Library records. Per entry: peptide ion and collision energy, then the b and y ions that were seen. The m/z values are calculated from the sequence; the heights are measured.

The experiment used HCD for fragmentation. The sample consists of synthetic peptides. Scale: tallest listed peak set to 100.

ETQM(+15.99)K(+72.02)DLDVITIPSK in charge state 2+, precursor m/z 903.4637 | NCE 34
```text
147.113 27 y1
234.145 18 y2
331.198 100 y3
444.282 13 y4
545.329 8 y5
658.413 5 y6
872.509 6 y8
1100.620 7 y10
1300.736 4 y11
```

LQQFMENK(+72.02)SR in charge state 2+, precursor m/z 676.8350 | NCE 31
```text
175.119 44 y1
242.150 100 b2
262.151 23 y2
353.180 11 y5^2+
370.208 23 b3
418.700 1 y6^2+
462.267 18 y3
492.234 6 y7^2+
517.277 6 b4
576.310 40 y4
589.779 1 b9^2+
620.293 3 y9^2+
648.317 1 b5
705.353 50 y5
836.393 62 y6
983.461 82 y7
1091.519 1 b8
1111.520 99 y8
1239.579 1 y9
```

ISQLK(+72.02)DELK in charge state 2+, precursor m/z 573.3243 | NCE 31
```text
147.113 86 y1
201.123 59 b2
260.197 21 y2
352.695 3 y5^2+
389.239 10 y3
442.266 2 b4
473.266 22 y7^2+
504.266 23 y4
516.782 13 y8^2+
704.383 50 y5
757.409 7 b6
817.467 74 y6
945.525 47 y7
1032.557 100 y8
```

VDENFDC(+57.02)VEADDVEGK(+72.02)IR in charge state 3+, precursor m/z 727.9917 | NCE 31
```text
175.119 50 y1
215.103 35 b2
244.663 1 y3^2+
273.174 1 y4^2+
288.203 18 y2
344.145 7 b3
387.229 2 y6^2+
458.188 6 b4
488.319 10 y3
545.341 62 y4
602.296 2 y10^2+
605.257 9 b5
674.383 100 y5
720.284 5 b6
731.846 1 y12^2+
773.452 28 y6
888.479 17 y7
1003.505 16 y8
1074.543 15 y9
1203.585 8 y10
1302.654 1 y11
```

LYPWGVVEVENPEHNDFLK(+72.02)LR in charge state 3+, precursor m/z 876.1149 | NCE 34
```text
175.119 67 y1
277.155 28 b2
288.203 20 y2
488.319 20 y3
557.804 26 y8^2+
601.403 10 y4
670.852 37 y10^2+
727.873 27 y11^2+
748.472 48 y5
792.394 6 y12^2+
841.928 24 y13^2+
863.499 27 y6
906.450 28 y14^2+
955.984 41 y15^2+
977.541 59 y7
1005.518 12 y16^2+
1034.029 77 y17^2+
1114.600 58 y8
1127.069 21 y18^2+
1175.595 12 y19^2+
1243.643 18 y9
1340.696 100 y10
1454.739 38 y11
1583.781 33 y12
1682.850 15 y13
1811.892 11 y14
1910.961 7 y15
```

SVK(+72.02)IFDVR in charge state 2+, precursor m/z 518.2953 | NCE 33
```text
175.119 13 y1
187.108 12 b2
274.187 100 y2
325.187 1 y5^2+
387.224 25 b3
389.214 8 y3
425.245 7 y6^2+
474.779 1 y7^2+
500.308 1 b4
536.283 39 y4
647.376 1 b5
649.367 56 y5
849.483 74 y6
```

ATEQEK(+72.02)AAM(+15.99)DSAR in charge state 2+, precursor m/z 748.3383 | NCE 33
```text
173.092 18 b2
175.119 41 y1
246.156 10 y2
333.188 35 y3
430.193 9 b4
448.215 31 y4
559.236 6 b5
595.250 23 y5
666.288 77 y6
737.325 100 y7
937.441 62 y8
1048.462 11 b9
1066.483 53 y9
1194.542 24 y10
```

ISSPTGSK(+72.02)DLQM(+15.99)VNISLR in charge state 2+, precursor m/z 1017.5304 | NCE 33
```text
175.119 32 y1
201.123 5 b2
288.155 5 b3
288.203 18 y2
375.235 100 y3
385.208 3 b4
488.319 26 y4
543.277 8 b6
602.362 72 y5
630.309 4 b7
701.430 42 y6
848.466 36 y7
873.956 39 y15^2+
917.472 7 y16^2+
945.452 5 b9
976.524 54 y8
1089.609 30 y9
1186.595 4 b11
1204.635 63 y10
1404.752 24 y11
1491.784 13 y12
1548.805 30 y13
1649.853 9 y14
1746.906 6 y15
```

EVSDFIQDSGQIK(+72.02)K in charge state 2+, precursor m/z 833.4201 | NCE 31
```text
147.113 31 y1
229.118 34 b2
316.150 8 b3
347.229 75 y2
424.230 1 y7^2+
431.177 28 b4
460.313 27 y3
488.259 2 y8^2+
544.801 1 y9^2+
578.246 34 b5
588.372 4 y4
618.335 1 y10^2+
645.393 34 y5
691.330 16 b6
719.365 2 y12^2+
732.425 43 y6
819.388 7 b7
847.452 54 y7
934.415 2 b8
975.511 100 y8
1088.595 53 y9
1235.663 28 y10
1350.690 14 y11
1437.722 19 y12
```

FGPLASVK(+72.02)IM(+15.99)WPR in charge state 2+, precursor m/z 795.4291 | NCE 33
```text
175.119 45 y1
272.172 81 y2
302.150 37 b3
415.234 25 b4
458.251 10 y3
486.271 10 b5
573.303 10 b6
605.286 26 y4
693.384 8 y11^2+
718.370 31 y5
721.895 8 y12^2+
918.487 47 y6
1017.555 34 y7
1104.587 100 y8
1175.624 78 y9
1288.708 13 y10
```

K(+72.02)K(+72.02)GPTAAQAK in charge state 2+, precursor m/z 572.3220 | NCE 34
```text
147.113 17 y1
218.150 43 y2
346.208 8 y3
399.721 2 b7^2+
401.239 21 b2
417.246 8 y4
458.261 11 b3
472.264 3 y9^2+
488.283 6 y5
589.330 2 y6
656.361 2 b5
686.383 16 y7
727.398 6 b6
743.405 100 y8
798.436 4 b7
926.494 4 b8
943.521 19 y9
```

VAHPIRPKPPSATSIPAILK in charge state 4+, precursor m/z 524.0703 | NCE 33
```text
147.113 9 y1
171.113 4 b2
260.197 18 y2
271.189 32 y5^2+
308.172 50 b3
327.731 1 y6^2+
332.875 1 b9^3+
337.708 1 b6^2+
365.226 1 b10^3+
373.281 11 y3
405.224 1 b4
417.916 3 b12^3+
444.318 9 y4
450.282 1 b8^2+
451.598 1 b13^3+
480.609 1 b14^3+
498.809 2 b9^2+
500.806 1 y10^2+
518.303 2 b15^3+
518.309 2 b5
541.371 100 y5
590.851 1 b11^2+
596.036 4 y17^3+
597.858 2 y12^2+
641.723 3 y18^3+
654.455 8 y6
665.402 2 y19^3+
674.410 4 b6
676.893 4 b13^2+
720.410 19 b14^2+
741.487 16 y7
776.952 5 b15^2+
788.483 1 y15^2+
842.535 6 y8
860.996 1 b17^2+
893.551 7 y17^2+
899.557 4 b8
913.572 2 y9
1000.604 1 y10
```

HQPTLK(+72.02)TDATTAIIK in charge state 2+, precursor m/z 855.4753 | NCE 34
```text
147.113 16 y1
260.197 15 y2
266.125 100 b2
373.281 6 y3
444.318 3 y4
497.254 5 b8^2+
532.772 8 b9^2+
545.366 5 y5
577.309 3 b5
583.296 3 b10^2+
646.413 4 y6
717.451 9 y7
722.917 3 y13^2+
777.425 6 b6
832.477 6 y8
878.473 3 b7
933.525 16 y9
993.500 6 b8
1064.537 5 b9
1133.641 8 y10
1165.585 3 b10
1246.725 4 y11
1337.670 10 b12
1347.773 3 y12
1444.826 63 y13
1450.754 6 b13
```

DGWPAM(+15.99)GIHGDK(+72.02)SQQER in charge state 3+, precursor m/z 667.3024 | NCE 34
```text
173.056 3 b2
175.119 24 y1
304.162 4 y2
359.135 15 b3
432.220 5 y3
578.771 37 y9^2+
647.311 21 y5
663.823 16 y11^2+
737.341 27 y12^2+
772.860 37 y13^2+
821.386 100 y14^2+
847.427 28 y6
962.454 14 y7
1019.475 71 y8
1156.534 91 y9
1269.618 5 y10
1326.640 13 y11
```